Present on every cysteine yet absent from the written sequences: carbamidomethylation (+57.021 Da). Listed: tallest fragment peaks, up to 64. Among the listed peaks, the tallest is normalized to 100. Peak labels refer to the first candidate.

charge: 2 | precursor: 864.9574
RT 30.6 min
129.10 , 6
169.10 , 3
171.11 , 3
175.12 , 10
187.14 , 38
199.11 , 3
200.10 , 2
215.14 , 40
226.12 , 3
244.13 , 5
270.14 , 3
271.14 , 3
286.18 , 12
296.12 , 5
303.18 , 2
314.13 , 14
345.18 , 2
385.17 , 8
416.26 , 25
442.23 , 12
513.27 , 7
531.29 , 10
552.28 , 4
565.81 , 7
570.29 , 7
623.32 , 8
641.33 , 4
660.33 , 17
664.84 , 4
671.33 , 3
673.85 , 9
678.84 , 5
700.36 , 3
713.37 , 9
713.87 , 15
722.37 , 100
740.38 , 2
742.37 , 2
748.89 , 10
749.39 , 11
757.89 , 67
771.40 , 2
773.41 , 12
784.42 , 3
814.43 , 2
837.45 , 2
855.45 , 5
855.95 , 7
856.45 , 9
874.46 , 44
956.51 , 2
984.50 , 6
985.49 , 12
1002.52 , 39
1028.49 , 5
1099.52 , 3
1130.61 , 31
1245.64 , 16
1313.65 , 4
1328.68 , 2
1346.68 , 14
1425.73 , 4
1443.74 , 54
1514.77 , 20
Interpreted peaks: int. AP = 169.10 | int. PT-CO = 171.11 | y1 = 175.12 | a2 = 187.14 | int. PT = 199.11 | b2 = 215.14 | int. DK = 244.13 | int. APT = 270.14 | b3 = 286.18 | int. PTD-H2O = 296.12 | y2 = 303.18 | int. PTD = 314.13 | int. TDK = 345.18 | int. APTD = 385.17 | y3 = 416.26 | int. PTDK = 442.23 | y4 = 531.29 | y9 2+ = 565.81 | int. PTDKQ = 570.29 | y10 2+ = 623.32 | y5 = 660.33 | y11-H2O 2+ = 664.84 | int. PTDKQT = 671.33 | y11 2+ = 673.85 | y12-H2O 2+ = 713.37 | b13 2+ = 713.87 | y12 2+ = 722.37 | y13-H2O 2+ = 748.89 | y13-NH3 2+ = 749.39 | y13 2+ = 757.89 | y6 = 773.41 | y14 2+ = 814.43 | b8-H2O = 837.45 | b8 = 855.45 | prec-H2O 2+ = 855.95 | prec-NH3 2+ = 856.45 | y7 = 874.46 | b9 = 956.51 | y8-H2O = 984.50 | y8-NH3 = 985.49 | y8 = 1002.52 | y9 = 1130.61 | y10 = 1245.64 | b12 = 1313.65 | y11-H2O = 1328.68 | y11 = 1346.68 | y12-H2O = 1425.73 | y12 = 1443.74 | y13 = 1514.77
Best hit: TIAPTDKQTIEDLQR
ID confidence: 0.99
Also possible: -
Elemental formula: C73H125N21O27 | Calculated mass: 1727.9054 Da | Error: -3.0 ppm | Share of listed intensity explained: 93% | Cleavages seen: 14 of 14 | Observed mass: 1727.900 Da | Residues whose order the peaks leave open: none

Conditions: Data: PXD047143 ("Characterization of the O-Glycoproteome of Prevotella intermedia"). Species of origin: Prevotella intermedia ATCC 25611 = DSM 20706. Conditions of this sample: strain: ATCC 25611. Protein cleavage by trypsin. The experiment used Orbitrap Fusion Lumos as its mass spectrometer.